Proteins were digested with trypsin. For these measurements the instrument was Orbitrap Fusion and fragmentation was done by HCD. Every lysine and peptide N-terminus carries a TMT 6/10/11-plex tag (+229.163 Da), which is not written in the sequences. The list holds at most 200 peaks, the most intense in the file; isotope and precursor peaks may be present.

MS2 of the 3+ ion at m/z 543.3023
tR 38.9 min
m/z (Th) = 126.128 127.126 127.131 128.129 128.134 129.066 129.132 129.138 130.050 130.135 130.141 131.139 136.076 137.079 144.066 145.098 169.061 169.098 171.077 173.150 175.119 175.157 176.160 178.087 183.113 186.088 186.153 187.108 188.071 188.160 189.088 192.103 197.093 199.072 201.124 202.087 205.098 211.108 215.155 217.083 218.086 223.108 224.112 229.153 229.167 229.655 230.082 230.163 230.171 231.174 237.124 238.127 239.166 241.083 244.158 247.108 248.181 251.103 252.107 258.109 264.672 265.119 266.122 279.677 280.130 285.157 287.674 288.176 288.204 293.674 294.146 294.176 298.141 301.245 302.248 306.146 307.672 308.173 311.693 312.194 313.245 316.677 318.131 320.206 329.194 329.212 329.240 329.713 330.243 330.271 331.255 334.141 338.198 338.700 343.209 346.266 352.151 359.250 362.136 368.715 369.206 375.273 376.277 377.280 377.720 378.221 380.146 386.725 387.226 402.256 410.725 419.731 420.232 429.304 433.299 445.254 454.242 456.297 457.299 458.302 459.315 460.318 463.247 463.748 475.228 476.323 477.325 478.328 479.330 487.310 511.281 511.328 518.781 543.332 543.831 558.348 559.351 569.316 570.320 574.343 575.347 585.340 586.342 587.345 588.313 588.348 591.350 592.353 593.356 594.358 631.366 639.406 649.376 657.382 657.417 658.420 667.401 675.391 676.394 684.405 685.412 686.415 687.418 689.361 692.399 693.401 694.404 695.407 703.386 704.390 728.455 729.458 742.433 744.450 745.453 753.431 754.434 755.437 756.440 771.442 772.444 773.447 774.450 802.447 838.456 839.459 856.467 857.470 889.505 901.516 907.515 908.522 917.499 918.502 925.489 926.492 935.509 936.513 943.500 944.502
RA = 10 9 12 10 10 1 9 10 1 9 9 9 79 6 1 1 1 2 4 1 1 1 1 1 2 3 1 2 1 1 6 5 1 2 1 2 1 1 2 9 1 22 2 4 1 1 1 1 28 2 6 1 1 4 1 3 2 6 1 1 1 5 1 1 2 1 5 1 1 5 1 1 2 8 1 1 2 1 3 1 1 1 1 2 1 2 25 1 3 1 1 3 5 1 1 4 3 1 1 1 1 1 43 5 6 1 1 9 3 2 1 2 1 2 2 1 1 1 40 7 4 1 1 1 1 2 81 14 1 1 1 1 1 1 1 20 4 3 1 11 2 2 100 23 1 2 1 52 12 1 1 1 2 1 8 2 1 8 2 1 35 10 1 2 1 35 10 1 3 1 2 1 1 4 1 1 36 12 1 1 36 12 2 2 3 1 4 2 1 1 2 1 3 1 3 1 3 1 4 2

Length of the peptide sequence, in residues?
A total of 10 residues.

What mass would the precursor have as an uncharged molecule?
Neutral mass = 3 × (m/z − 1.00728) = 1626.885 Da.

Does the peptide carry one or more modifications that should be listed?
None to report.

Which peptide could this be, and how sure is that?
VQEVSYTDTK (confidence 0.99)

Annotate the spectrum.
376.277  y1
477.325  y2
239.166  y2^2
592.353  y3
693.401  y4
856.467  y5
943.500  y6
329.240  b1
457.299  b2
586.342  b3
685.412  b4
772.444  b5
935.509  b6
359.250  y1-17
459.315  y2-18
230.163  y2-18^2
574.343  y3-18
287.674  y3-18^2
675.391  y4-18
338.198  y4-18^2
838.456  y5-18
419.731  y5-18^2
925.489  y6-18
463.247  y6-18^2
569.316  b3-17
667.401  b4-18
754.434  b5-18
917.499  b6-18
301.245  a1
429.304  a2
558.348  a3
657.417  a4
744.450  a5
907.515  a6
169.098  int. VS-18
187.108  int. VS
189.088  int. TD-28
199.072  int. TD-18
217.083  int. TD
223.108  int. SY-28
237.124  int. YT-28
247.108  int. YT-18
251.103  int. SY
258.109  int. QE
265.119  int. YT
318.131  int. TDT
334.141  int. SYT-18
352.151  int. SYT
362.136  int. YTD-18
380.146  int. YTD
136.076  imm. Y
230.171  whole tag
126.128  reporter
127.126  reporter
127.131  reporter
128.129  reporter
128.134  reporter
129.132  reporter
129.138  reporter
130.135  reporter
130.141  reporter
131.139  reporter
137.079  imm. Y iso1
218.086  int. TD iso1
224.112  int. SY-28 iso1
231.174  whole tag iso1
238.127  int. YT-28 iso1
252.107  int. SY iso1
266.122  int. YT iso1
288.176  y3-18^2 iso1
302.248  a1 iso1
330.243  b1 iso1
338.700  y4-18^2 iso1
377.280  y1 iso1
420.232  y5-18^2 iso1
458.302  b2 iso1
460.318  y2-18 iso1
463.748  y6-18^2 iso1
478.328  y2 iso1
479.330  y2 iso2
559.351  a3 iso1
570.320  b3-17 iso1
575.347  y3-18 iso1
587.345  b3 iso1
588.348  b3 iso2
593.356  y3 iso1
594.358  y3 iso2
658.420  a4 iso1
676.394  y4-18 iso1
686.415  b4 iso1
687.418  b4 iso2
694.404  y4 iso1
695.407  y4 iso2
745.453  a5 iso1
755.437  b5-18 iso1
756.440  b5-18 iso2
773.447  b5 iso1
774.450  b5 iso2
839.459  y5-18 iso1
857.470  y5 iso1
908.522  a6 iso1
918.502  b6-18 iso1
926.492  y6-18 iso1
936.513  b6 iso1
944.502  y6 iso1

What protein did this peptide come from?
Protein kinase shaggy (sgg, P18431), residues 49 to 58; the same sequence is also encoded elsewhere (other genes: 2).